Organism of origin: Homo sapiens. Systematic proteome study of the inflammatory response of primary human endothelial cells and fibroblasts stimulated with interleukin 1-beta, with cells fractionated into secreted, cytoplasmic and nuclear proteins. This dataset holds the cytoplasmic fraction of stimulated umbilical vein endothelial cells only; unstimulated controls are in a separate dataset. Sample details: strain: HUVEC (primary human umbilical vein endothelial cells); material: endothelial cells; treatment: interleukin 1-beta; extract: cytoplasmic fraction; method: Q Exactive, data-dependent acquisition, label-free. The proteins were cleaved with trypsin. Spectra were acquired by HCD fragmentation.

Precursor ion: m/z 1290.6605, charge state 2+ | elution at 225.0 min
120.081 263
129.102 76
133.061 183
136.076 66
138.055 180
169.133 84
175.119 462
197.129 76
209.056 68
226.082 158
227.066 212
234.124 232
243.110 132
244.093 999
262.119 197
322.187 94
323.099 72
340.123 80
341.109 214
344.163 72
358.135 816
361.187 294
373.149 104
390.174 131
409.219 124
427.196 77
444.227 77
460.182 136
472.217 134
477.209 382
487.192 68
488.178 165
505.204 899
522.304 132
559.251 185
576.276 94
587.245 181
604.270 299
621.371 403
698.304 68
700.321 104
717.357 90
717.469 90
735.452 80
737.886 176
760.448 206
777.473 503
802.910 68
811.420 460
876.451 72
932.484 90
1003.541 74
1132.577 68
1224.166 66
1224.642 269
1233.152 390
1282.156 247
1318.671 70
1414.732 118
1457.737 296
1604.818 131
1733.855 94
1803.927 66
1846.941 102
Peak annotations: b2 (244.093), b4 (505.204), b3 (358.135), y6 (777.473), y1 (175.119), y13 2+ (811.420), y5 (621.371), y20 2+ (1233.152), a4 (477.209), b5 (604.270), y12-NH3 (1457.737), int. NFV (361.187), y20-NH3 2+ (1224.642), immonium F (120.081), p-NH3 2+ (1282.156), int. NF-CO (234.124), b3-NH3 (341.109), b2-NH3 (227.066), y6-NH3 (760.448), int. NF (262.119), b5-NH3 (587.245), y12 2+ (737.886), b4-NH3 (488.178), b2-H2O (226.082), int. QN (243.110), y4 (522.304), int. QNF (390.174), y13-NH3 (1604.818), y3 (409.219), y15-NH3 (1846.941), y2 (322.187), y14-NH3 (1733.855), a5 (576.276), y15 2+ (932.484), b6 (717.357), int. PV-CO (169.133), b3-H2O (340.123), int. PV (197.129), b4-H2O (487.192), y13-NH3 2+ (802.910), y9-NH3 (1132.577), int. PVEEQD (698.304)
Peptide matches:
- DQNFVILEFPVEEQDRVLSFR: 0.99
Theoretical neutral mass: 2579.3020 Da | Precursor error: +1.7 ppm | Protein's organism: Homo sapiens